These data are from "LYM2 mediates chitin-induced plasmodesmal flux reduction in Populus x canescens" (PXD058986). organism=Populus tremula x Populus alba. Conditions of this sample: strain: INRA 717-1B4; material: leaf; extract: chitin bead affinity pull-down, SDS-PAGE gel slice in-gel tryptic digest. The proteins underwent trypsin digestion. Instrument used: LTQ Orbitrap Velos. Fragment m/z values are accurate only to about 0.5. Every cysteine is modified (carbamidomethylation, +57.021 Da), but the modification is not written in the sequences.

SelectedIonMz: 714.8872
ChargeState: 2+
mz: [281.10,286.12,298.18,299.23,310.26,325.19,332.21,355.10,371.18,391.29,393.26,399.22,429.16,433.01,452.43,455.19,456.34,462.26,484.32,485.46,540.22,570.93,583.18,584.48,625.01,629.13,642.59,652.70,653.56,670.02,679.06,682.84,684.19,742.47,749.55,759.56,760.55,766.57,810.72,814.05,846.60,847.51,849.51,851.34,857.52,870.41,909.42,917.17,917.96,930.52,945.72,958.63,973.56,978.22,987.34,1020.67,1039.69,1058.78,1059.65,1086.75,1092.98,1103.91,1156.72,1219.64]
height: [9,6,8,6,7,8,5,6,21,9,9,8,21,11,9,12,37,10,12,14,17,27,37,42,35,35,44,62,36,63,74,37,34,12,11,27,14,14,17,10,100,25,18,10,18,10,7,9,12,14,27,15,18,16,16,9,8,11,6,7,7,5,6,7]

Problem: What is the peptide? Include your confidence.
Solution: {"LEQLVSSTDPAIR": "confident"}

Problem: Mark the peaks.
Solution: b(3) (371.18); y(4) (456.34); b(4) (484.32); b(5) (583.18); y(7)-NH3 (742.47); y(7) (759.56); y(7) M+1 (760.55); y(8) (846.60); y(8) M+1 (847.51); y(9) (945.72); b(9) (973.56); y(10) (1058.78); y(10) M+1 (1059.65)